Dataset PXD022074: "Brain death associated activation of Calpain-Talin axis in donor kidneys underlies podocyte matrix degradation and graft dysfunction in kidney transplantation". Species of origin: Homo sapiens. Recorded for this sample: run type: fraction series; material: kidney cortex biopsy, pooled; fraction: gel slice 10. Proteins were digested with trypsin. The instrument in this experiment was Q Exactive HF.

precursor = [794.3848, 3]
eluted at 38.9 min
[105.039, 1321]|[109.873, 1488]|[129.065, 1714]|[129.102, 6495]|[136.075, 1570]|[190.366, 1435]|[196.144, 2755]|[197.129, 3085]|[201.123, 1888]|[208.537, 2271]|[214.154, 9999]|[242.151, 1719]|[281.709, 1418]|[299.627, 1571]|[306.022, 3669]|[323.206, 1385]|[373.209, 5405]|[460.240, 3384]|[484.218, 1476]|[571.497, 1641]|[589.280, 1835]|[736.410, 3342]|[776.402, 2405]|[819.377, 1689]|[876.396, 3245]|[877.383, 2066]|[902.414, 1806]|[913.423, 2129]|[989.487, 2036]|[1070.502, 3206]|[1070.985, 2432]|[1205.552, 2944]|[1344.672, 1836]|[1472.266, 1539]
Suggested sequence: QIVSEYAEKQSELSAEESPEK
Reliability: 90%
Runners-up: none
Chemical formula: C101H161N25O41
Calculated mass: 2380.1282 Da
Precursor mass error: +1.8 ppm
Explained intensity: 53%
Cleavages seen: 7 of 20
From protein: Coiled-coil domain-containing protein 93 (CCDC93, Q567U6)
Order not shown by the fragments: Q1-I2, V3-Q10, S11-E12, S14-E16, P19-K21
Peak identities: 214.154: a2; 129.102: y1-H2O; 373.209: y3; 460.240: y4; 876.396: y8; 1070.502: y19 2+; 1205.552: y11; 989.487: y9; 201.123: LS internal; 589.280: y5; 902.414: b8-H2O; 242.151: b2; 136.075: immonium Y; 323.206: b3-H2O